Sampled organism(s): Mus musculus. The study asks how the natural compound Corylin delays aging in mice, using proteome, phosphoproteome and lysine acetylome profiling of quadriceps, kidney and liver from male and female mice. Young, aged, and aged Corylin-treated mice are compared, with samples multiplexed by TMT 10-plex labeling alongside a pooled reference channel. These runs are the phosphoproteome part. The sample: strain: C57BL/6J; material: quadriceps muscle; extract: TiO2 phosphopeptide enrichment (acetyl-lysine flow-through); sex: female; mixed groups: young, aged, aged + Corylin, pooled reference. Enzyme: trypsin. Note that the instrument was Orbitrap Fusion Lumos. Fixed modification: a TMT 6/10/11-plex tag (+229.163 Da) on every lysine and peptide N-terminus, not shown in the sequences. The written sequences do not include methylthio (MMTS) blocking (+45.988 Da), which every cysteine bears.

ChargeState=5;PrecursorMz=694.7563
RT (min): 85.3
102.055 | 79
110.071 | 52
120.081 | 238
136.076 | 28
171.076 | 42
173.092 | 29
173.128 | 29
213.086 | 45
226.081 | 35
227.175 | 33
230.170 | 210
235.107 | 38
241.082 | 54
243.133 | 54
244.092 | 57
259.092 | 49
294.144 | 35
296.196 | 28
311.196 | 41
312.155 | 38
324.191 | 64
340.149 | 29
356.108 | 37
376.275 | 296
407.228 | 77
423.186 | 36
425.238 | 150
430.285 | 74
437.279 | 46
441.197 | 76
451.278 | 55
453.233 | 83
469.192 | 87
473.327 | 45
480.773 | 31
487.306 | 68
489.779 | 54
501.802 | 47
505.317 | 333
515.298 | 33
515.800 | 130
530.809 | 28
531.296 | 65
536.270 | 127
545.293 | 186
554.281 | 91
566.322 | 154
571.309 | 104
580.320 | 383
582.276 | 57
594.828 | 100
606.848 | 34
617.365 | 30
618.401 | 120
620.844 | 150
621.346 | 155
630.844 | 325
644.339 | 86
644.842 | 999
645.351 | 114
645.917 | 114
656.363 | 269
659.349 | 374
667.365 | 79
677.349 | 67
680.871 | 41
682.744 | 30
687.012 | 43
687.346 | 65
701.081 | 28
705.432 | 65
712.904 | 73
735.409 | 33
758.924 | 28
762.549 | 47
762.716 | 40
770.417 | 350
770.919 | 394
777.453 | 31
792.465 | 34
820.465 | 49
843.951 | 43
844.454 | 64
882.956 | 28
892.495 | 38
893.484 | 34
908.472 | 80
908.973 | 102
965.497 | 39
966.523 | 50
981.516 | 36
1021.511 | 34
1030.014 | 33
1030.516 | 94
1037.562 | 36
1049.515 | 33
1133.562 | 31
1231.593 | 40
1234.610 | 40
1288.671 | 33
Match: EKLCYVALDFENEMATAASSSSLEK
Certainty: confident
Formula: C142[13C]12H248N31[15N]3O49S3
Monoisotopic mass: 3468.7435 Da
Intensity explained: 37%
Precursor neutral mass: 3468.745 Da
Order not shown by the fragments: E1-C4, M14-A17
Ions assigned:
770.919	b9(2+)+i
770.417	b9(2+)
505.317	y2
376.275	y1
656.363	b7(2+)
120.081	Imm-F
230.170	cleaved tag
621.346	b6(2+)+i
620.844	b6(2+)
618.401	y3
571.309	b5(2+)
908.973	b11(2+)+i
908.472	b11(2+)
102.055	Imm-E
712.904	b8(2+)
487.306	y2-H2O
705.432	y4
844.454	b10(2+)+i
489.779	b4(2+)
966.523	y7
843.951	b10(2+)
965.497	b12(2+)
1037.562	y8
1021.511	b13-NH3(2+)
792.465	y5
1030.014	b13(2+)
480.773	b4-H2O(2+)
136.076	Imm-Y